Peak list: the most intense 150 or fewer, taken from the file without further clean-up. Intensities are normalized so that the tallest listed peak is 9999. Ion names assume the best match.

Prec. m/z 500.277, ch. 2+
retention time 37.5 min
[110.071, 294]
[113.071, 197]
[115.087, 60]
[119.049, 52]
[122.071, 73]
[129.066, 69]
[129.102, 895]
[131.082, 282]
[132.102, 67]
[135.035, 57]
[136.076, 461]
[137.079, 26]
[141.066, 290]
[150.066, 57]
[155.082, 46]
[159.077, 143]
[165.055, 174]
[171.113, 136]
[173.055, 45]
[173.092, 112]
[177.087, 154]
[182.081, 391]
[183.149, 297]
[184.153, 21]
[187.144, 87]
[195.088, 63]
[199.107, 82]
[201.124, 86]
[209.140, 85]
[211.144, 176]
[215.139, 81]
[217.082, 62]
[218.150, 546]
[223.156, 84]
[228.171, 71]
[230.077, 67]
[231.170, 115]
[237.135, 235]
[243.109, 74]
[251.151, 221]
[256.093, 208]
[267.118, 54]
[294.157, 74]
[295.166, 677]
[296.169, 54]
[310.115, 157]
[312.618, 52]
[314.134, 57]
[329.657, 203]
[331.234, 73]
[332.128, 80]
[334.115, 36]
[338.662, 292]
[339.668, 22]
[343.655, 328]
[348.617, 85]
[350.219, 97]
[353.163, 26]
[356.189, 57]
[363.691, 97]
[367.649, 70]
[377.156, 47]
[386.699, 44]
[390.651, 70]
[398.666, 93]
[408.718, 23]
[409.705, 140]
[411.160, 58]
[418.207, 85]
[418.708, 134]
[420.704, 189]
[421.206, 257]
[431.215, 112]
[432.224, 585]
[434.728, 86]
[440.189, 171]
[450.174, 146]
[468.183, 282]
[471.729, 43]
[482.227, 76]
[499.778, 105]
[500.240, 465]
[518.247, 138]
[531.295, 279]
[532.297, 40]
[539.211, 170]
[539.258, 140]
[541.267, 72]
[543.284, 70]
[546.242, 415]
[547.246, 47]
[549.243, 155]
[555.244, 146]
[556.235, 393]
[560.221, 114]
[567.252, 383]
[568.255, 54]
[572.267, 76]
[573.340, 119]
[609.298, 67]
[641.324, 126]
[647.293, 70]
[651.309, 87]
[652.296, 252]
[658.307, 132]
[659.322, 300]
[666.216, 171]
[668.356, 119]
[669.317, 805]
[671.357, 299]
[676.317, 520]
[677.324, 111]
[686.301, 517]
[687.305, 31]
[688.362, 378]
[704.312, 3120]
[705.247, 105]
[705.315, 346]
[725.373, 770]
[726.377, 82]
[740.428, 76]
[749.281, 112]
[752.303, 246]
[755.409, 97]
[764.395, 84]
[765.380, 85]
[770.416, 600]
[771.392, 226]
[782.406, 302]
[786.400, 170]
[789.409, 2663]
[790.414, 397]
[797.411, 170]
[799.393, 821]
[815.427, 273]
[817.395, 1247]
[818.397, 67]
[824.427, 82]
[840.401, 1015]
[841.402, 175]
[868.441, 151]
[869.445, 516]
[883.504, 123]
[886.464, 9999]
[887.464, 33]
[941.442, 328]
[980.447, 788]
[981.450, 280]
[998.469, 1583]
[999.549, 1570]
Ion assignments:
218.150	y2 +KA
331.234	y3 +I
573.340	y5 +NQ
688.362	y6 +D
789.409	y7 +T
886.464	y8 +P
211.144	b2 +IP
541.267	b5 +TDN
669.317	b6 +Q
782.406	b7 +I
201.124	y2-NH3
386.699	y7-NH3++
869.445	y8-NH3
434.728	y8-H2O++
651.309	b6-H2O
652.296	b6-NH3
764.395	b7-H2O
765.380	b7-NH3
183.149	a2
641.324	a6
999.549	prec
314.134	internal PTD
556.235	internal PTDNQ
184.153	a2 isotope
790.414	y7 isotope
887.464	y8 isotope
Call: IPTDNQIKA
Assignment confidence: 0.99
Formula: C43H74N12O15; Theoretical neutral mass: 998.5397 Da; Share of listed intensity explained: 40%; Bond coverage: 7 of 8; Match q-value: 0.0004; From protein: NAD(P)H dehydrogenase [quinone] 1 (NQO1, P15559); Location: 264-272; Protein's organism: Homo sapiens; Order not shown by the fragments: K8-A9

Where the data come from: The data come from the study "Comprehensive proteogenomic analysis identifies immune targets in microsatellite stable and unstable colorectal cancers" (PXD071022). organism=Homo sapiens. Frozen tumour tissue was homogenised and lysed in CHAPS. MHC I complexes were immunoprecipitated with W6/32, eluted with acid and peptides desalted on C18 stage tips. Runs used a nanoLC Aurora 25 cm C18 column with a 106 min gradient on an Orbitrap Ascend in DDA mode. Experimental condition: material: primary tumor tissue (large intestine); clinical group: mucinous adenocarcinoma; extract: HLA class I peptides (W6/32 immunoprecipitation). Keep in mind that nobody digested this sample with a protease before measuring it. Instrument: Orbitrap Ascend.